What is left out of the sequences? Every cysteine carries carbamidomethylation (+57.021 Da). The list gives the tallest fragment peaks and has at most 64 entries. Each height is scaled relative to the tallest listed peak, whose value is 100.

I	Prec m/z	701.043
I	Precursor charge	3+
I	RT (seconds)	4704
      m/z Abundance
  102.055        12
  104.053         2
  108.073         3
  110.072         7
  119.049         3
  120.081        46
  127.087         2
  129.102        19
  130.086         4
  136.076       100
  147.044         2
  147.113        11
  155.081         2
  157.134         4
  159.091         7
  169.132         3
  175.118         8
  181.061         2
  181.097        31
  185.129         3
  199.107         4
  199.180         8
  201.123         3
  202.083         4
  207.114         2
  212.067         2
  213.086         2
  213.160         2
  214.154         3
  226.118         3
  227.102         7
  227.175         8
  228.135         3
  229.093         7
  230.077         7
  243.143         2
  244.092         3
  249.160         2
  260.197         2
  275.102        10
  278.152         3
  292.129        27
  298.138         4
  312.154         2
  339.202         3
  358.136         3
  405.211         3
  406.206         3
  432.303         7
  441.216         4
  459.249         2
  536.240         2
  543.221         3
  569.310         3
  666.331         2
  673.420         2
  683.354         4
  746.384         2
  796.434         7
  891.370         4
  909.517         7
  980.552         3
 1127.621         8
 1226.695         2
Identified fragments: E immonium (102.055), M immonium (104.053), F immonium (120.081), y1-H2O (129.102), y1-NH3 (130.086), Y immonium (136.076), y1 (147.113), int AI-CO (157.134), int AI (185.129), int IL-CO (199.180), int IL (227.175), int LN (228.135), int NN (229.093), int NK (243.143), int NE (244.092), b2-NH3 (275.102), y2 (278.152), b2 (292.129), int NNE (358.136), b3 (405.211), int NKY (406.206), y3 (441.216), y4 (569.310), y5-NH3 (666.331), y5 (683.354), b6 (746.384), y6 (796.434), y7 (909.517), y8 (980.552), y9 (1127.621), y10 (1226.695)
Candidates, best first:
* YQILNNEVFAILNKYMK | firm, 99%
Modifications: none; Formula: C98H153N23O26S; Theoretical neutral mass: 2100.1078 Da; Bond coverage: 13 of 16; From protein: Cytoplasmic FMR1-interacting protein 2 (Cyfip2, Q5SQX6); Residues: 1210-1226; Precursor neutral mass: 2100.107 Da; Order not fixed by the main ion series: Y1-Q2, L4-N6

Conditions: Source species: Mus musculus. The study asks which hippocampal proteins change during kainate-induced epileptogenesis in mice, and how two putative antiepileptogenic drugs (PSD95BP and the iNOS inhibitor 1400W) modify these changes. Mice received kainic acid or water (control), then PSD95BP, 1400W or vehicle, with n=4 per group. Hippocampi were collected 7 days after status epilepticus for label-free proteomics. Sample details: strain: C57BL/6J; material: hippocampus; time: 7 days after status epilepticus induction. For digestion, trypsin was used. Measured on Q Exactive.